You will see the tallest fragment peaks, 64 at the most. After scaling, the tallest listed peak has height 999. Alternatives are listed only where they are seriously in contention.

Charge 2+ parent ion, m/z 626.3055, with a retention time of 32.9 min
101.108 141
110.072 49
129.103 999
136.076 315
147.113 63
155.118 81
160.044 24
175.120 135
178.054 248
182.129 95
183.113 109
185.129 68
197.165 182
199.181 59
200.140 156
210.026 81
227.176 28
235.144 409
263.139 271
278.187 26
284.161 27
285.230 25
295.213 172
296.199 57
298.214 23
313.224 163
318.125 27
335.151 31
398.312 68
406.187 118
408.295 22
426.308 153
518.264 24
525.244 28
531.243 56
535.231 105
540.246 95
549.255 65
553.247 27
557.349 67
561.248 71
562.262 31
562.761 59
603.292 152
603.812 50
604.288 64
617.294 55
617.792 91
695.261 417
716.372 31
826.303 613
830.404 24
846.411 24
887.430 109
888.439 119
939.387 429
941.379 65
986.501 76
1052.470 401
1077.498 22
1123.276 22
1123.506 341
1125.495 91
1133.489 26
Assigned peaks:
y1 175.120
y2 335.151
y3 406.187
y4 535.231
y5 695.261
y6 826.303
y7 939.387
y8 1052.470
y9 1123.506
y9++ 562.262
b2 200.140
b3 313.224
b4 426.308
b5 557.349
b9 1077.498
y2-NH3 318.125
y9-H2O++ 553.247
b2-H2O 182.129
b2-NH3 183.113
b3-H2O 295.213
b3-NH3 296.199
b4-H2O 408.295
a1 101.108
a3 285.230
a4 398.312
p-H2O++ 617.294
p-NH3++ 617.792
internal-AL 185.129
internal-LL-CO 199.181
internal-LL 227.176
internal-ALL 298.214
Ranked matches:
1. KALLMC[Carbamidomethyl]EAC[Carbamidomethyl]R - 99%
Modifications: carbamidomethylation on C6 and carbamidomethylation on C9; Precursor error: +2.5 ppm; Backbone bonds with an ion: 9 of 9; Protein match: Replication factor C subunit 3 (RFC3, P40938); Position in protein: 225-234; Species: Homo sapiens; Precursor neutral mass: 1250.596 Da

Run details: Species sampled: Homo sapiens. The sample: treatment: SP1 motif DNA; method: label-free; reduction/alkylation: DTT and iodoacetamide. Proteolytic enzyme: trypsin. The peptide ions were fragmented by HCD.